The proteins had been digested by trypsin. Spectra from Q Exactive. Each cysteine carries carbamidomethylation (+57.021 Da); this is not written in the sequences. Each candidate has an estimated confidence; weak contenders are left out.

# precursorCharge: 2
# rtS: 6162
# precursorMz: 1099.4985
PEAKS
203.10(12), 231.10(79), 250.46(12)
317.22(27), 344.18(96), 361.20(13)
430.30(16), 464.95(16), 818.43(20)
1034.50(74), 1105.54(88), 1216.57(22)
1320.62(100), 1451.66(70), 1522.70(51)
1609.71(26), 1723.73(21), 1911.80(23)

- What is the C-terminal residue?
  That is lysine (K).

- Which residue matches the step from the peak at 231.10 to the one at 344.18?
  The step is 113.08; leucine or isoleucine (L/I) has residue mass 113.08 and matches it.

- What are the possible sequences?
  {"TELMNSAMSQASEGSDELGIK": "99%"}

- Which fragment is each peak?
  1320.62 (y13) | 344.18 (b3) | 1105.54 (y11) | 231.10 (b2) | 1034.50 (y10) | 1451.66 (y14) | 1522.70 (y15) | 317.22 (y3) | 1609.71 (y16) | 1216.57 (y12-NH3) | 818.43 (y8) | 430.30 (y4) | 203.10 (a2)